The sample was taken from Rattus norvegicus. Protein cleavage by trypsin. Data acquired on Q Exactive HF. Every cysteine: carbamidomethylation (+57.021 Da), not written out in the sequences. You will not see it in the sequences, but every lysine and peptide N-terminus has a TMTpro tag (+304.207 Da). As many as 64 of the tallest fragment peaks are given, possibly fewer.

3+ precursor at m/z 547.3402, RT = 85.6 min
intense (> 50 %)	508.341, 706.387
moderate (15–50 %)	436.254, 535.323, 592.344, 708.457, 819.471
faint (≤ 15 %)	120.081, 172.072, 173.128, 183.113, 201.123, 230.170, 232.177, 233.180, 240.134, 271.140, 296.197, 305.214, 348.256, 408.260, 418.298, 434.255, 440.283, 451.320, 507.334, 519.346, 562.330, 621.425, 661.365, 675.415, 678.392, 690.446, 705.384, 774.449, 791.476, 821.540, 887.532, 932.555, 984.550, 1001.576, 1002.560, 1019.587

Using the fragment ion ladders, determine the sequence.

The precursor has m/z 547.3402 and charge 3+, which gives a neutral mass of 1638.999 Da.

y-ion ladder, read starting at the C-terminus, from H2O plus a proton (19.018):
y1 451.320: +432.302 = K(+304.21)
y2 508.341: +57.021 = G
y3 621.425: +113.084 = L/I
y4 708.457: +87.032 = S
y5 821.540: +113.083 = L/I
MH+ minus the last y ion: 818.47 = a gap (residues unknown)

b series, reading in from the N-terminus, initial value a proton (1.007):
b1 436.254: +435.247 = M with the terminal +304.21
b2 535.323: +99.069 = V
b3 592.344: +57.021 = G
b4 706.387: +114.043 = N
b5 819.471: +113.084 = L/I
b6 932.555: +113.084 = L/I
b7 1019.587: +87.032 = S
Last b -> MH+ - H2O (whole peptide): 602.41 = a gap (residues unknown)

The matched sequence, MVGNLLSLGK, has a theoretical mass of 1638.999 Da. Caveat: nothing in these steps tells L from I.

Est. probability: 99%
Peak annotations: 172.072 is internal GN | 173.128 is internal LS-CO | 183.113 is internal LS-H2O | 201.123 is internal LS | 271.140 is internal VGN | 305.214 is cleaved tag | 408.260 is a1 | 436.254 is b1 | 451.320 is y1 | 508.341 is y2 | 535.323 is b2 | 592.344 is b3 | 621.425 is y3 | 678.392 is a4 | 690.446 is y4-H2O | 706.387 is b4 | 708.457 is y4 | 791.476 is a5 | 819.471 is b5 | 821.540 is y5 | 932.555 is b6 | 1001.576 is b7-H2O | 1002.560 is b7-NH3 | 1019.587 is b7